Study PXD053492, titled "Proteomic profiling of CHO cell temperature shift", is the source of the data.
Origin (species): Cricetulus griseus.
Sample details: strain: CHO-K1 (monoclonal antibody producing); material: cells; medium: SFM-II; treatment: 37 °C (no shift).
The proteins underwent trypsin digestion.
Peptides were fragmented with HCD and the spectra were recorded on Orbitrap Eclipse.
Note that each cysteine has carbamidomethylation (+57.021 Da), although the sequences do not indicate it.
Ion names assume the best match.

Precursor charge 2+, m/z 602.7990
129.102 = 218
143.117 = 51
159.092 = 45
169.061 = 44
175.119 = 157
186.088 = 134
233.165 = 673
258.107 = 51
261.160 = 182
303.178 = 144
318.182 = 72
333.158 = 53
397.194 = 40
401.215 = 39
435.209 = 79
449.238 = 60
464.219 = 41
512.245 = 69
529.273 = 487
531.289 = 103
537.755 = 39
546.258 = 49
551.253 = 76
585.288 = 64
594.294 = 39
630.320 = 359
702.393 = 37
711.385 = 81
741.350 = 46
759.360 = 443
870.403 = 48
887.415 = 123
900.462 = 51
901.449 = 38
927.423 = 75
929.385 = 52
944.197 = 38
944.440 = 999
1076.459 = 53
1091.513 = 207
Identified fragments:
175.12 → y1
303.18 → y2
529.27 → y4
630.32 → y5
759.36 → y6
887.42 → y7
944.44 → y8
1091.51 → y9
546.26 → y9++
261.16 → b2
318.18 → b3
512.25 → y4-NH3
741.35 → y6-H2O
870.40 → y7-NH3
435.21 → y7-H2O++
927.42 → y8-NH3
233.17 → a2
594.29 → p-NH3++
186.09 → internal-GQ
258.11 → internal-QE
333.16 → internal-FGQ
Possible sequences: {"LFGQETPEQR": "99%"}
Modifications: none | Molecular formula: C52H81N15O18 | Calculated monoisotopic mass: 1203.5884 Da | Error: -4.1 ppm | Explained intensity: 79% | Bonds covered: 8 of 9 | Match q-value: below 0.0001 | Observed mass: 1203.583 Da